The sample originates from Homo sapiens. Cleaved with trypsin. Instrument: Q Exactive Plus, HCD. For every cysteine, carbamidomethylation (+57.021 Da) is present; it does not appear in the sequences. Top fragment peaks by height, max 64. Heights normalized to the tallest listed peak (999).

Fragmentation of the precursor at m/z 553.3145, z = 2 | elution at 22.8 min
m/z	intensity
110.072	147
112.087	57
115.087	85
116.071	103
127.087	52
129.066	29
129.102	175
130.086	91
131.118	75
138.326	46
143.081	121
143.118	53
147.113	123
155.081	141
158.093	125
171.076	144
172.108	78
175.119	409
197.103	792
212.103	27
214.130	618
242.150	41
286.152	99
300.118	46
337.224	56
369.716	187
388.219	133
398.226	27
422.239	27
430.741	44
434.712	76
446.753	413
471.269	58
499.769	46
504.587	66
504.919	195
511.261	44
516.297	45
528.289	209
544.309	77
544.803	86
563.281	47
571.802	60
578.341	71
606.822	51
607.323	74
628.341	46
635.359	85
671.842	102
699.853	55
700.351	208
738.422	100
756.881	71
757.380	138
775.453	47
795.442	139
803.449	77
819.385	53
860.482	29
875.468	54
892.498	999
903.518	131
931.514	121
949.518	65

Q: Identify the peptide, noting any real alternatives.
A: GRPGPIGPAGAR
Confidence: 99%

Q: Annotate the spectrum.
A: y1 175.12, y5 471.27, y6 528.29, y8 738.42, y8^2+ 369.72, y9 795.44, y9^2+ 398.23, y10 892.50, y10^2+ 446.75, b2 214.13, b6 578.34, b7 635.36, b9 803.45, b10 860.48, b10^2+ 430.74, b11 931.51, y1-NH3 158.09, y3-NH3 286.15, y6-NH3 511.26, y10-NH3 875.47, y11-NH3^2+ 516.30, b2-NH3 197.10, a9 775.45, a11 903.52, p-H2O^2+ 544.31, p-NH3^2+ 544.80, int PG-CO 127.09, int AG 129.07, int PG 155.08, int PGPIG 422.24, imm(R-NH3) 112.09

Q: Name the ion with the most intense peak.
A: m/z: 892.498 | Ion: y10 | Description: the last 10 residues (PGPIGPAGAR), charge 1+

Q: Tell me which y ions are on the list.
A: y1, y5, y6, y8, y9 and y10.